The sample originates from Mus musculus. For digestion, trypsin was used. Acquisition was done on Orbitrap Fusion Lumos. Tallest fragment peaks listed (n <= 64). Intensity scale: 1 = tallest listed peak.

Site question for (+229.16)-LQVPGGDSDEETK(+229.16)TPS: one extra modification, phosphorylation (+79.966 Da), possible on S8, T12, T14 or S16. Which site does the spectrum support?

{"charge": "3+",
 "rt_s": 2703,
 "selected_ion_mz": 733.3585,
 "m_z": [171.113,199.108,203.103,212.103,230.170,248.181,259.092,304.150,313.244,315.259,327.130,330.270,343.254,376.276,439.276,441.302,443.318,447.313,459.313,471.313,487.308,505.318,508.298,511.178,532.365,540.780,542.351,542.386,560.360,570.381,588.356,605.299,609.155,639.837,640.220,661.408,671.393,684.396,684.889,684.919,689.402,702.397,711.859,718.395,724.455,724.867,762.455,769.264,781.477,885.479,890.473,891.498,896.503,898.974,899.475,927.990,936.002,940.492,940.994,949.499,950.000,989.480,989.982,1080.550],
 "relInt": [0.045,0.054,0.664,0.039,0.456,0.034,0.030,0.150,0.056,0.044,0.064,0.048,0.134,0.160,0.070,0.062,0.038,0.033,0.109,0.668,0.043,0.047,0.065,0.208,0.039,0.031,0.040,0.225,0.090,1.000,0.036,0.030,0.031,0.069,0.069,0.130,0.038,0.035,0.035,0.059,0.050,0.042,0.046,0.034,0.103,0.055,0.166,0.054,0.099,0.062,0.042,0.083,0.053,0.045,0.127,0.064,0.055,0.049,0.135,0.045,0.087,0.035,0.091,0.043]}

y5+ at 762.455 and y6+ at 891.498 can be matched with the modification on S8, but not with it on T12. On the basis of y3+ at 304.150, y4+ at 661.408 and y5+ at 762.455, the site that fits is S8, not T14. The modification must be on S8, not on S16, to fit y2+ at 203.103, y3+ at 304.150 and y5+ at 762.455. The location is S8: (+229.16)-LQVPGGDS(+79.97)DEETK(+229.16)TPS.

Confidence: 99%
Peaks accounted for: y2+ +PS (203.103) | y3+ +T (304.150) | y4+ +K(+229.16) (661.408) | y5+ +T (762.455) | y6+ +E (891.498) | b1+ +(+229.16)-L (343.254) | b2+ +Q (471.313) | b3+ +V (570.381) | b5+ +PG (724.455) | b6+ +G (781.477) | b7+ +D (896.503) | b9-H3PO4+ (1080.550) | b13-H3PO4++ (898.974) | b14-H3PO4++ (949.499) | b14-H2O++ (989.480) | b14-NH3++ (989.982) | a1+ (315.259) | a2+ (443.318) | a3+ (542.386) | TP-CO internal (171.113) | TP internal (199.108) | PGG internal (212.103) | EE internal (259.092) | PGGD internal (327.130) | TK(+229.16)-H2O internal (441.302) | TK(+229.16) internal (459.313) | TK(+229.16)T-H2O internal (542.351) | TK(+229.16)T internal (560.360) | ETK(+229.16) internal (588.356) | PGGDS(+79.97)D internal (609.155) | ETK(+229.16)T internal (689.402) | tag ion (230.170) | b14-H3PO4++ iso1 (950.000)